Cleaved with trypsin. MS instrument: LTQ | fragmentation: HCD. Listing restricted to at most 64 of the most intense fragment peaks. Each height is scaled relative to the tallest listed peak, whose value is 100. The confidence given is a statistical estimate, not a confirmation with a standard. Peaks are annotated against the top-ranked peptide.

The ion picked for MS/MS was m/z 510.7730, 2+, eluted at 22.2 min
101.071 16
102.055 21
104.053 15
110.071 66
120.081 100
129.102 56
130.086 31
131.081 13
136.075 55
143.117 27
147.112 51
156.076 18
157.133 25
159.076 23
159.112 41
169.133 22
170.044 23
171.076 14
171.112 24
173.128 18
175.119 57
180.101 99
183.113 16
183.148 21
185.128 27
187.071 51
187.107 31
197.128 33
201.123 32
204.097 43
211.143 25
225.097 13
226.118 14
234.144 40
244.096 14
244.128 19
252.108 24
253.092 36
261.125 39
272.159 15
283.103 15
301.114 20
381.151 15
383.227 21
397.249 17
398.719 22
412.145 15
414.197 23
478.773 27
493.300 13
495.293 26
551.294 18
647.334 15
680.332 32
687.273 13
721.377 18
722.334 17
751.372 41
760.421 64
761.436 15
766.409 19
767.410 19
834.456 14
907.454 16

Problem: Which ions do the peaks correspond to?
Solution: 147.112 [y1] | 234.144 [y2] | 647.334 [y6] | 760.421 [y7] | 907.454 [y8] | 261.125 [b2] | 129.102 [y1-H2O] | 130.086 [y1-NH3] | 201.123 [y4-NH3(2+)] | 197.128 [b2-CH4SO] | 478.773 [precursor-CH4SO(2+)] | 104.053 [imm. M]

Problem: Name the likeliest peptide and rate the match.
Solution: {"LM(+15.99)LNDAISK": "99%"}

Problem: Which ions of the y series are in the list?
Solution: y1, y2, y6, y7 and y8.

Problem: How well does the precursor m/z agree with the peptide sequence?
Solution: The expected m/z is 510.7733, making the error -0.7 ppm.

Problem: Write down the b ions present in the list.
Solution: b2.